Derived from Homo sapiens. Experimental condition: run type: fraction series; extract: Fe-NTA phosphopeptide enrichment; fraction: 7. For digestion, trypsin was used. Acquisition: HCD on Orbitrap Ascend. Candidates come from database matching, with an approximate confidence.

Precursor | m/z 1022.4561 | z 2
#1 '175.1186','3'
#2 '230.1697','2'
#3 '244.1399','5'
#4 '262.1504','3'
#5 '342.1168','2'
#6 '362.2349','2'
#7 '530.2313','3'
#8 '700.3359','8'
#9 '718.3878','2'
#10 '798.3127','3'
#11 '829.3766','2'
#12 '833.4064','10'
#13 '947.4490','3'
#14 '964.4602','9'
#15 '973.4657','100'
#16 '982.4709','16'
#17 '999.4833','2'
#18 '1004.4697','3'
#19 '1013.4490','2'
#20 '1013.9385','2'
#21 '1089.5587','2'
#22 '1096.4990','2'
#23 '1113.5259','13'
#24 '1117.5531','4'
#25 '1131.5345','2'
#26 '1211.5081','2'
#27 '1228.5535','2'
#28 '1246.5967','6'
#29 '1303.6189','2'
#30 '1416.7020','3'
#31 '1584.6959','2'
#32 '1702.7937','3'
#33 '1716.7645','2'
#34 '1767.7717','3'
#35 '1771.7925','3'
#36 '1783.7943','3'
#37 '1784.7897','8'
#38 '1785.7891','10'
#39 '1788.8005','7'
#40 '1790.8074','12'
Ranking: {"[TMTpro]-GGGGGQDNGLEGLGNDS[Phospho]R": 0.99}
Molecular formula: C71[13C]7H128N25[15N]2O35P
Monoisotopic mass: 2042.8979 Da
Precursor error: -0.1 ppm
Explained intensity: 69%
Backbone bonds with an ion: 10 of 17
Source protein: U1 small nuclear ribonucleoprotein 70 kDa (SNRNP70, P08621)
Residues: 394-411
Taxon: Homo sapiens
Neutral mass: 2042.898 Da
Fragment annotation:
y1 175.1186
y2-H3PO4 244.1399
y2 342.1168
b1 362.2349
y5-H3PO4 530.2313
y7-H3PO4 700.3359
y7 798.3127
y8-H3PO4 829.3766
b7 833.4064
b8 947.4490
p-H3PO4 2+ 973.4657
y10-H3PO4 999.4833
b9 1004.4697
p-H2O 2+ 1013.4490
p-NH3 2+ 1013.9385
a10 1089.5587
y11-H3PO4 1113.5259
b10 1117.5531
y11 1211.5081
y12-H3PO4 1228.5535
b11 1246.5967
b12 1303.6189
b13 1416.7020
y17-H3PO4 1584.6959
b16 1702.7937